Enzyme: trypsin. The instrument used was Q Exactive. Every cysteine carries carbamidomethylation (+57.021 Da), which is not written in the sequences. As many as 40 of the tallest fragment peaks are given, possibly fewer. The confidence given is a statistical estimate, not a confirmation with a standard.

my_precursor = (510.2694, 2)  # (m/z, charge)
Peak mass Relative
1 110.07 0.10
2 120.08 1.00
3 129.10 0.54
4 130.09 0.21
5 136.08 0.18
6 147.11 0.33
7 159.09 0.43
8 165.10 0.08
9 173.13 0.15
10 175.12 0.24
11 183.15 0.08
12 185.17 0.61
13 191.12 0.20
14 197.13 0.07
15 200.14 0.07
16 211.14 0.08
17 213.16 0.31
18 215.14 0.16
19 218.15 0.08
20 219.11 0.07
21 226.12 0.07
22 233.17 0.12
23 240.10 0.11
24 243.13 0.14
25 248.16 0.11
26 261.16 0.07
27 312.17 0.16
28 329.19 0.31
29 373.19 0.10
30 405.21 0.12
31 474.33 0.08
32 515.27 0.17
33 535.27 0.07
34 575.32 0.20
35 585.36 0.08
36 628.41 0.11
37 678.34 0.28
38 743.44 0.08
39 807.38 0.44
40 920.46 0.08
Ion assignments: 175.12 = y1 +R, 329.19 = y3 +PG, 515.27 = y4 +W, 678.34 = y5 +Y, 807.38 = y6 +E, 920.46 = y7 +L, 213.16 = b2 +VL, 312.17 = y3-NH3, 185.17 = a2, 215.14 = internal LE-CO, 243.13 = internal LE, 136.08 = imm Y, 159.09 = imm W
Ranked matches:
#1 VLEYWPGR	0.99
Chemical formula: C49H70N12O12
Calculated mass: 1018.5236 Da
Error: +0.6 ppm
Share of listed intensity explained: 44%
Backbone bonds with an ion: 6 of 7
Precursor neutral mass: 1018.524 Da
Order not shown by the fragments: P6-G7